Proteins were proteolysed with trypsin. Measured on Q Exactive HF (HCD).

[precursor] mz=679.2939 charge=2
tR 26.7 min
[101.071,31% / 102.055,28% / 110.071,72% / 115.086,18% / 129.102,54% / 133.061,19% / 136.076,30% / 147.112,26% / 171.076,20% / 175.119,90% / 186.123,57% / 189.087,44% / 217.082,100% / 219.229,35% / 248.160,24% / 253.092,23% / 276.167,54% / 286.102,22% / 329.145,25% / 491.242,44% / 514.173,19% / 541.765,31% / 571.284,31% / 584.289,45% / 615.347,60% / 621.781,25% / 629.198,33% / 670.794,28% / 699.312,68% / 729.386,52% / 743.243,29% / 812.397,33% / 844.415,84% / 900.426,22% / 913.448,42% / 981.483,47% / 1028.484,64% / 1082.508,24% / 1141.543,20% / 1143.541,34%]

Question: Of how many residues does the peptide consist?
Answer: A total of 11 residues.

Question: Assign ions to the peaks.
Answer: y1 175.119, y7 844.415, imm H 110.071, y5 615.347, y2 276.167, y6 729.386, y8 981.483, y8^2 491.242, b5 629.198, y9^2 541.765, b6 743.243, imm E 102.055, y10^2 621.781, internal-HD 253.092, b4 514.173

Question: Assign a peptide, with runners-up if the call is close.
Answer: DC(cam)THDNPLETR (99%)

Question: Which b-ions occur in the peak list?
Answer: b4, b5 and b6.

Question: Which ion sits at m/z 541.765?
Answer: Ion y9^2 is the peak at m/z 541.765: the last 9 residues (THDNPLETR), charge 2+.

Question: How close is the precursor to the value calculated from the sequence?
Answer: Against the calculated m/z of 679.2937, the error is +0.3 ppm.

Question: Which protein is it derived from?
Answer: Sodium/potassium-transporting ATPase subunit alpha-3 (ATP1A3, P13637), residues 220 to 230.